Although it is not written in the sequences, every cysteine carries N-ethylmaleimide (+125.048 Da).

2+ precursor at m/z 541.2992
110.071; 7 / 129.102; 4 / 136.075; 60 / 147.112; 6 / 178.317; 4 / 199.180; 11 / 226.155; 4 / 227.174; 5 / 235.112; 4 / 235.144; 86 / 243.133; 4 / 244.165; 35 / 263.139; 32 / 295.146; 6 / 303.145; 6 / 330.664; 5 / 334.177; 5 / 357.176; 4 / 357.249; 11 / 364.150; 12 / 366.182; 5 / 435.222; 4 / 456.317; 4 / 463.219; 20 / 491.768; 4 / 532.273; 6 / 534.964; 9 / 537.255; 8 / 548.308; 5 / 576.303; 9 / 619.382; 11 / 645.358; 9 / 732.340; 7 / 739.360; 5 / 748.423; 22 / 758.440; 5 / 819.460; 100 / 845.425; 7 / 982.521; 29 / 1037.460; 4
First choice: VYAEYVLPK
Reliability: 99%
Next best: none found
Mods: none; Chemical formula: C53H80N10O14; Precursor error: -1.6 ppm; Share of listed intensity explained: 77%; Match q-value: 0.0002; Observed mass: 1080.584 Da; Specificity: one end was not made by the enzyme; Order not fixed by the main ion series: none
Matched peaks: 147.112 (y1), 244.165 (y2), 357.249 (y3), 456.317 (y4), 619.382 (y5), 748.423 (y6), 819.460 (y7), 982.521 (y8), 491.768 (y8²⁺), 263.139 (b2), 334.177 (b3), 463.219 (b4), 129.102 (y1-H2O), 226.155 (y2-H2O), 235.144 (a2), 435.222 (a4), 364.150 (internal YAE), 136.075 (imm. Y)

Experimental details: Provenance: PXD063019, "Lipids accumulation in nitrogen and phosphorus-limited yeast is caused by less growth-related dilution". Organisms in this study: Yarrowia lipolytica and Rhodotorula toruloides. Experimental condition: strain: IFO0880; material: cells; method: label-free data-dependent acquisition, Orbitrap Fusion Lumos. Enzyme used for proteolysis: trypsin. Frag. method: HCD.